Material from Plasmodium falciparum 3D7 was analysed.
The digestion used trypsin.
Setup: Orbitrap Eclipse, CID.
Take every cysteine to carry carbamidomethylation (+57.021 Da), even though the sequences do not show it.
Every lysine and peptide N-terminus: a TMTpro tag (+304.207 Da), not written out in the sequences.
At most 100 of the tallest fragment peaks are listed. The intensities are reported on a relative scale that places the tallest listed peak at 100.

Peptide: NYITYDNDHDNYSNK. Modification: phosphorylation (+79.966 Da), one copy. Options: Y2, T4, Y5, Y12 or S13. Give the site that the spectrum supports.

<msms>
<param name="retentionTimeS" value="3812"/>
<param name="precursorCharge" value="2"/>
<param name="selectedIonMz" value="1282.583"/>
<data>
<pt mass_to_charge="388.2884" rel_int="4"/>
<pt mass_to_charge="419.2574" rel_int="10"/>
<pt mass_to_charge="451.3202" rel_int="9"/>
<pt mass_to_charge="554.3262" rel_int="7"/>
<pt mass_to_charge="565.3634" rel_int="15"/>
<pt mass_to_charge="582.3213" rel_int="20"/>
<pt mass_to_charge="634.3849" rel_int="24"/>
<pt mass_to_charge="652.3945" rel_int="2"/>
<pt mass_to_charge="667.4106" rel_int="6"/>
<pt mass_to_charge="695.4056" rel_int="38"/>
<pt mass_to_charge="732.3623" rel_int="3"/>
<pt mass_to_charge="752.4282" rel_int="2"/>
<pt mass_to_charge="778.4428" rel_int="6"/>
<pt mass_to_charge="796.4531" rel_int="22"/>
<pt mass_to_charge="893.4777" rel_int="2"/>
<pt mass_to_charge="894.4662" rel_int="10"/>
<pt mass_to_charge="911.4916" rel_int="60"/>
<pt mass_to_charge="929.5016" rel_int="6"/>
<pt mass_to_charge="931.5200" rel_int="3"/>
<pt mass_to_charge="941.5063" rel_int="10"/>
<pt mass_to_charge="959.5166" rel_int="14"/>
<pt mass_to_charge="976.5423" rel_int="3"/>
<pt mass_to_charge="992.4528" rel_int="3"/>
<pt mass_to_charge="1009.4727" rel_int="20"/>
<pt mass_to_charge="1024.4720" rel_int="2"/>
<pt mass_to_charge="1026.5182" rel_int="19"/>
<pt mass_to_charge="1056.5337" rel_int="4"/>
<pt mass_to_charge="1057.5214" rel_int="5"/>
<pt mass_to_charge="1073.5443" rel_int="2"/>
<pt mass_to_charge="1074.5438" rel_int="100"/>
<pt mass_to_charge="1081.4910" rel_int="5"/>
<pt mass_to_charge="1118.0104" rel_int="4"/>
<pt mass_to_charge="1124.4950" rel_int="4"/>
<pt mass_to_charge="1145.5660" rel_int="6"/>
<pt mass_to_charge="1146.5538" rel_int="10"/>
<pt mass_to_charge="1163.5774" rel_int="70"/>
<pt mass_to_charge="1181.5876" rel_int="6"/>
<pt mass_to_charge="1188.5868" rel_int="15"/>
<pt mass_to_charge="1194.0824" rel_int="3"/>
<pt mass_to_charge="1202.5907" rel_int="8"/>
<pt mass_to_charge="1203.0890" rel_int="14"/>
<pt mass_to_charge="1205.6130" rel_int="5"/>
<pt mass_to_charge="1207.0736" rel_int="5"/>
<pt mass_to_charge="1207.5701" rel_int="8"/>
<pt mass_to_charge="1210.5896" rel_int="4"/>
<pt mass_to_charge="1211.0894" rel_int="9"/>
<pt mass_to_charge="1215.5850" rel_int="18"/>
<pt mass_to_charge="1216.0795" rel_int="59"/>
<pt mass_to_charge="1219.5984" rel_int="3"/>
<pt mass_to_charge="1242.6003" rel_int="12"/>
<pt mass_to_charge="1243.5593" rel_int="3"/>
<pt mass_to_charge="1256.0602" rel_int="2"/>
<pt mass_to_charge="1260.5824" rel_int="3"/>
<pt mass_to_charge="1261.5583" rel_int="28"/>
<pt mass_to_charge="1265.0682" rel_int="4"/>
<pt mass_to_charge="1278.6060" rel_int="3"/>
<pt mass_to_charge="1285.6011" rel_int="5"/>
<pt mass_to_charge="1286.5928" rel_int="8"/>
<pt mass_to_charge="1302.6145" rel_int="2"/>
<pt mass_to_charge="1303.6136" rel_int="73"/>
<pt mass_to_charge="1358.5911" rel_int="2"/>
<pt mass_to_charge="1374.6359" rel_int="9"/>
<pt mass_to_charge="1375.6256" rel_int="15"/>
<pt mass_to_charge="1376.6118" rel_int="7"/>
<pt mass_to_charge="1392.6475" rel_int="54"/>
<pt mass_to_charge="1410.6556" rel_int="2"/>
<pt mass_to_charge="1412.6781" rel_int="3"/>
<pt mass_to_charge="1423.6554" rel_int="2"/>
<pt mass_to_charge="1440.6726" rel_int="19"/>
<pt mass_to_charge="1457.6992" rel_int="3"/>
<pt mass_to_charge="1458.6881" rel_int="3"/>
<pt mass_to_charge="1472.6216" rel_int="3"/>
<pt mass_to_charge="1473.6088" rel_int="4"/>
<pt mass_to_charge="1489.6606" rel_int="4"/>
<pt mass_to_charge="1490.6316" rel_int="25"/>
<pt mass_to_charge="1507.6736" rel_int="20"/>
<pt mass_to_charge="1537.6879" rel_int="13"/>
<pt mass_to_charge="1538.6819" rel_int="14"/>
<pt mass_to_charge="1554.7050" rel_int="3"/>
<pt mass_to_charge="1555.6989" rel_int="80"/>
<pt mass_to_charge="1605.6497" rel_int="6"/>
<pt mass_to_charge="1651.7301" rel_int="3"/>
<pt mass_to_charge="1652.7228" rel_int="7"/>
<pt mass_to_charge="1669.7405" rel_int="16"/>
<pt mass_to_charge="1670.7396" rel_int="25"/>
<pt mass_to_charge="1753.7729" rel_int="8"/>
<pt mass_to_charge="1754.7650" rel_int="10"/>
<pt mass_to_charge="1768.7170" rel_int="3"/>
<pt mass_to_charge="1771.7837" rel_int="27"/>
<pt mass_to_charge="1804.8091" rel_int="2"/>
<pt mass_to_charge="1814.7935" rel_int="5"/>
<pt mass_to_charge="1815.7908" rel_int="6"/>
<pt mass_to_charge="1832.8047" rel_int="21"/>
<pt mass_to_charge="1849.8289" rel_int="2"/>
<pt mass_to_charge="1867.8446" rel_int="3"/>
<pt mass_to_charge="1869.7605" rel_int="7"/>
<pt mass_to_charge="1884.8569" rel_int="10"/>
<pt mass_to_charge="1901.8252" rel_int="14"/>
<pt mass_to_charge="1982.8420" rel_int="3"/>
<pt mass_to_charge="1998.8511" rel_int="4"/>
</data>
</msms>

Ion evidence (y3 at 732.3623 and b12 at 1832.8047) fits S13, not Y12. Take b6 at 1074.5438, b8 at 1303.6136 and b10 at 1555.6989: this evidence fits S13 and not Y5. When tested against b6 at 1074.5438, b8 at 1303.6136 and b10 at 1555.6989, the placement at S13 holds and the placement at T4 does not. With the modification at S13, the peptide reads NYITYDNDHDNYS[Phospho]NK.

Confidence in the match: 0.99
Fragment assignments: 451.3202 [y1], 565.3634 [y2], 732.3623 [y3], 1009.4727 [y5], 1124.4950 [y6], 1261.5583 [y7], 1490.6316 [y9], 1605.6497 [y10], 1768.7170 [y11], 1869.7605 [y12], 1982.8420 [y13], 419.2574 [b1], 582.3213 [b2], 695.4056 [b3], 796.4531 [b4], 959.5166 [b5], 1074.5438 [b6], 1188.5868 [b7], 1303.6136 [b8], 1440.6726 [b9], 1555.6989 [b10], 1669.7405 [b11], 1832.8047 [b12], 634.3849 [y3-98], 911.4916 [y5-98], 1026.5182 [y6-98], 1163.5774 [y7-98], 1278.6060 [y8-98], 1392.6475 [y9-98], 1472.6216 [y9-18], 1473.6088 [y9-17], 1507.6736 [y10-98], 1670.7396 [y11-98], 1771.7837 [y12-98], 1884.8569 [y13-98], 1024.4720 [y14-98^2], 778.4428 [b4-18], 941.5063 [b5-18], 1056.5337 [b6-18], 1057.5214 [b6-17], 1285.6011 [b8-18], 1286.5928 [b8-17], 1423.6554 [b9-17], 1537.6879 [b10-18], 1538.6819 [b10-17], 1651.7301 [b11-18], 1652.7228 [b11-17], 1814.7935 [b12-18], 1815.7908 [b12-17], 1901.8252 [b13-98], 554.3262 [a2], 667.4106 [a3], 931.5200 [a5], 1412.6781 [a9], 1804.8091 [a12]